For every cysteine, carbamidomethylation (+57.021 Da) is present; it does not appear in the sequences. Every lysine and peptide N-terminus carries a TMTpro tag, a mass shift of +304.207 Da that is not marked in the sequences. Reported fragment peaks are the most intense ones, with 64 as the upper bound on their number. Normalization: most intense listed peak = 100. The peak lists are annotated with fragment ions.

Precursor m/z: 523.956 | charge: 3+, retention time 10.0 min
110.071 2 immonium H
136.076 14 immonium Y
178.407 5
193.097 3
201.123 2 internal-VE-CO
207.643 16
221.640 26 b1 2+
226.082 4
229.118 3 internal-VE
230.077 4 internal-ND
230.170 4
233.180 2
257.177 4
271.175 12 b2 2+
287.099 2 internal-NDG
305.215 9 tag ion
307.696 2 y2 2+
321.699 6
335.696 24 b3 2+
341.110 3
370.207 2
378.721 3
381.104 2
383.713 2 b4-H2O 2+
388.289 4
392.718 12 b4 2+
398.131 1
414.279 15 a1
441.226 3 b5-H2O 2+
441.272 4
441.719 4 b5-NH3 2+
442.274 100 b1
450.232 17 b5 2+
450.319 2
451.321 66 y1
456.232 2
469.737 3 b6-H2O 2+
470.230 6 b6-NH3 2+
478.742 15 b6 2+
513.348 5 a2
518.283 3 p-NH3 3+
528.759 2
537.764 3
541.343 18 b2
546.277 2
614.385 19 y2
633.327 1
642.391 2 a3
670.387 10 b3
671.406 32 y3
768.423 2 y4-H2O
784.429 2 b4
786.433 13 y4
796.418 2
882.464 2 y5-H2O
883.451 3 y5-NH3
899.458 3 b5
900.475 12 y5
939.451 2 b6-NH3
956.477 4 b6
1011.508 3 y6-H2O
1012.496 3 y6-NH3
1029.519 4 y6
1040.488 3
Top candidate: HVENDGYK, 99%
Modifications: only the fixed ones; Elemental formula: C57[13C]14H110N14[15N]4O21; Intensity explained: 86%; Bond coverage: 7 of 7; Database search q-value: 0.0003; Species: Homo sapiens; Order taken from the database: none

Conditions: This sample is of Homo sapiens origin. The sample: strain: HCT116; material: cell lysate; extract: soluble fraction after 48-58 °C heat gradient; multiplexed treatments: water control, O-acetyl-ADP-ribose, ADP-ribose, nicotinamide, NAD, AMP (1 mM each). Digestion of the proteins employed trypsin. Spectra were recorded on Orbitrap Fusion Lumos using HCD fragmentation.